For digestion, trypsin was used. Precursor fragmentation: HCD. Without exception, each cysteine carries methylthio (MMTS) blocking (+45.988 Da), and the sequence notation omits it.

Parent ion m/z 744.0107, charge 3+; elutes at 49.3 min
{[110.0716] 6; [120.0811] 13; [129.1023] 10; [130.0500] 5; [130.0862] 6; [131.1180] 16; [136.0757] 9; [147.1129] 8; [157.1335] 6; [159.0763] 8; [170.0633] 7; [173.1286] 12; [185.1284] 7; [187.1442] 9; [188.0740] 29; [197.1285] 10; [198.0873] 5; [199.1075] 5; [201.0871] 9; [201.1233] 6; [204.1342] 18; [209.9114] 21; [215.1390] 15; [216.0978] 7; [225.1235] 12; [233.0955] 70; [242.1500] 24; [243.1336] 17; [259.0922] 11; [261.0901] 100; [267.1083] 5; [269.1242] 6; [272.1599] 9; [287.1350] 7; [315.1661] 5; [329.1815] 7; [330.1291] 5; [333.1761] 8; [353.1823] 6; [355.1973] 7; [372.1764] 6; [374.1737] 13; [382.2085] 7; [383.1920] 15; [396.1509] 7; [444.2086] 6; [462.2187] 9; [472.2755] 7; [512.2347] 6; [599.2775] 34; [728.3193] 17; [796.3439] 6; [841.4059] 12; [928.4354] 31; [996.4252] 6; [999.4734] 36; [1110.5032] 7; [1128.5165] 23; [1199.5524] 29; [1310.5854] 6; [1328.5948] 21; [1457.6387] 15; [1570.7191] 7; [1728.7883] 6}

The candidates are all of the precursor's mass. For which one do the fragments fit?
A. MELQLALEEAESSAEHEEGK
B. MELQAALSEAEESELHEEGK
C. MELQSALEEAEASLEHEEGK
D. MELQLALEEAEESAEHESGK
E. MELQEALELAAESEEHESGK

Option C. Matched b and y ions by option: 9 for A, 10 for B, 17 for C, 5 for D and 5 for E.

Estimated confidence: 0.99
Interpreted peaks: H immonium 110.0716; y1-H2O 129.1023; y1-NH3 130.0862; y1 147.1129; int. AL-CO 157.1335; int. SA 159.0763; int. SL-CO 173.1286; int. AL 185.1284; int. QS-H2O 198.0873; int. EA 201.0871; int. SL 201.1233; y2 204.1342; int. EL-CO 215.1390; int. QS 216.0978; int. EL-H2O 225.1235; a2 233.0955; int. LQ 242.1500; int. EL 243.1336; int. EE 259.0922; b2 261.0901; int. EH 267.1083; int. QSA-H2O 269.1242; int. SAL 272.1599; int. QSA 287.1350; y3-H2O 315.1661; int. LQS 329.1815; int. EEA 330.1291; y3 333.1761; int. LEE 372.1764; b3 374.1737; int. EHE 396.1509; y4-H2O 444.2086; y4 462.2187; y5 599.2775; y6 728.3193; y7 841.4059; y8 928.4354; y9 999.4734; y10-H2O 1110.5032; y10 1128.5165; y11 1199.5524; y12-H2O 1310.5854; y12 1328.5948; y13 1457.6387; y14 1570.7191; y16 1728.7883